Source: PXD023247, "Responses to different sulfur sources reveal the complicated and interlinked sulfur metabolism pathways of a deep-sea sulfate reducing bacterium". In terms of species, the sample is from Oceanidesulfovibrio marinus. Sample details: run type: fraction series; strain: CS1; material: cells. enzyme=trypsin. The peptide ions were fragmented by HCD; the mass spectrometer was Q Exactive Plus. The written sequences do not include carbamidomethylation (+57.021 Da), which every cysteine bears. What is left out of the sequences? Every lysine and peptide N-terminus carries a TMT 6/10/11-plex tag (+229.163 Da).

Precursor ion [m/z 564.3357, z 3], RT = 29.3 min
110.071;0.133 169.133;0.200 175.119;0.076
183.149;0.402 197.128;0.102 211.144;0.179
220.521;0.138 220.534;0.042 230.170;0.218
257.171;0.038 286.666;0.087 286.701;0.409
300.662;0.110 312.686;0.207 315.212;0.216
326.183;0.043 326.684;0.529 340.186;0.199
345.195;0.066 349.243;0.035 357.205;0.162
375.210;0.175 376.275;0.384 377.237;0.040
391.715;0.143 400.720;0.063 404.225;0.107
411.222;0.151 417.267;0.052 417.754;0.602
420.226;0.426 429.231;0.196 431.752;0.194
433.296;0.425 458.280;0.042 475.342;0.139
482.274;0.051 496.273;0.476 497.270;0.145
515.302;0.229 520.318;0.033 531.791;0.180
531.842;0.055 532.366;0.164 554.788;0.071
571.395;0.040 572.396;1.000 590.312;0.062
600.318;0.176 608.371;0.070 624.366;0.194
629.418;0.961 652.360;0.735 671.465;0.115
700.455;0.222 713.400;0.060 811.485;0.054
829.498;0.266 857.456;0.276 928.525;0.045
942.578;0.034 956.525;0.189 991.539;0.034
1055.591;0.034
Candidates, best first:
#1 DLGHPIQ[+0.9840]APVGK (99%)
Modifications: deamidation on Q7
Chemical formula: C71[13C]8H129N17[15N]2O21
Calculated mass: 1689.9820 Da
Precursor mass error: +2.0 ppm
Share of listed intensity explained: 56%
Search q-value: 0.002
Protein match: ATP synthase subunit beta (atpD, A0A6P1ZNR4)
Location: 77-88
Protein's organism: Oceanidesulfovibrio marinus
Peak annotations:
110.071;0.133 [H immonium] 169.133;0.200 [int(PV-CO)] 175.119;0.076 [?]
183.149;0.402 [int(PI-CO)] 197.128;0.102 [int(PV)] 211.144;0.179 [int(PI)]
220.521;0.138 [?] 220.534;0.042 [?] 230.170;0.218 [intact tag]
257.171;0.038 [?] 286.666;0.087 [?] 286.701;0.409 [?]
300.662;0.110 [?] 312.686;0.207 [?] 315.212;0.216 [y4++]
326.183;0.043 [?] 326.684;0.529 [b4++] 340.186;0.199 [int(PIQ[+0.9840])]
345.195;0.066 [b1] 349.243;0.035 [?] 357.205;0.162 [?]
375.210;0.175 [b5++] 376.275;0.384 [y1] 377.237;0.040 [?]
391.715;0.143 [?] 400.720;0.063 [?] 404.225;0.107 [?]
411.222;0.151 [int(PIQ[+0.9840]A)] 417.267;0.052 [?] 417.754;0.602 [?]
420.226;0.426 [?] 429.231;0.196 [?] 431.752;0.194 [b6++]
433.296;0.425 [y2] 458.280;0.042 [b2] 475.342;0.139 [?]
482.274;0.051 [?] 496.273;0.476 [b7++] 497.270;0.145 [?]
515.302;0.229 [b3] 520.318;0.033 [y8++] 531.791;0.180 [b8++]
531.842;0.055 [?] 532.366;0.164 [y3] 554.788;0.071 [?]
571.395;0.040 [?] 572.396;1.000 [?] 590.312;0.062 [?]
600.318;0.176 [?] 608.371;0.070 [?] 624.366;0.194 [a4]
629.418;0.961 [y4] 652.360;0.735 [b4] 671.465;0.115 [?]
700.455;0.222 [y5] 713.400;0.060 [?] 811.485;0.054 [?]
829.498;0.266 [y6] 857.456;0.276 [?] 928.525;0.045 [?]
942.578;0.034 [y7] 956.525;0.189 [?] 991.539;0.034 [b7]
1055.591;0.034 [?]